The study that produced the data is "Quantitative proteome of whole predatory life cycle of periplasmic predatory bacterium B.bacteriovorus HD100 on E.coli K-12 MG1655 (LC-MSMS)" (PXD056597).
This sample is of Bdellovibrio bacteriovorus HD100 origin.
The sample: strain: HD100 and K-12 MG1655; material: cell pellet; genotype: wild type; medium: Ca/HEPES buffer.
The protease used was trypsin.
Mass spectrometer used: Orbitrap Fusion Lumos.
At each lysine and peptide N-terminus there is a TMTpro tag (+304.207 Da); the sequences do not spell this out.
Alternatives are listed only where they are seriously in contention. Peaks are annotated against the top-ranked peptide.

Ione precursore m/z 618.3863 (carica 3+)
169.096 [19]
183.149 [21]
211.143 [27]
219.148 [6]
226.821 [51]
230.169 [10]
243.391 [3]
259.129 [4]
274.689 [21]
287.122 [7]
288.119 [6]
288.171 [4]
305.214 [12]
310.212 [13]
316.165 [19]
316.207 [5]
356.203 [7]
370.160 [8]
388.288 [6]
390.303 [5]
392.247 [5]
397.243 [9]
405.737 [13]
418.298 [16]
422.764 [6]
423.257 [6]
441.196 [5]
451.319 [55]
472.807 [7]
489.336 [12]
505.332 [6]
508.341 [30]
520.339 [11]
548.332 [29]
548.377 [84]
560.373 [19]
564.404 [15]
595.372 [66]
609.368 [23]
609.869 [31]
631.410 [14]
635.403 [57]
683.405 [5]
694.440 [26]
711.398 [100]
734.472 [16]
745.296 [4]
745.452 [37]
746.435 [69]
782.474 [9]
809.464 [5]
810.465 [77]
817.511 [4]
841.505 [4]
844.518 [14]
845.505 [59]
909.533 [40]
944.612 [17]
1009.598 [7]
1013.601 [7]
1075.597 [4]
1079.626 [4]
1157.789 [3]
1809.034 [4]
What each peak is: 451.319 is y(1) +K; 548.377 is y(2) +P; 274.689 is y(2)²⁺; 635.403 is y(3) +S; 734.472 is y(4) +V; 944.612 is y(6) +PL; 472.807 is y(6)²⁺; 392.247 is b(1) +S; 548.332 is b(3) +GV; 711.398 is b(4) +Y; 810.465 is b(5) +V; 909.533 is b(6) +V; 520.339 is a(3); 683.405 is a(4); 782.474 is a(5); 183.149 is int PL-CO; 211.143 is int PL; 310.212 is int VPL; 397.243 is int PLVS; 305.214 is whole tag
Candidates, best first:
* SGVYVVPLVSPK (99%)
Molecular formula: C75[13C]14H147N15[15N]4O22
Share of listed intensity explained: 48%
Bonds covered: 9 of 11
Source protein: Solute-binding protein family 3/N-terminal domain-containing protein (Bd0689, Q6MPZ9)
Position in protein: 93-104
Species: Bdellovibrio bacteriovorus
Residues the ladder does not order: G2-V3, P7-L8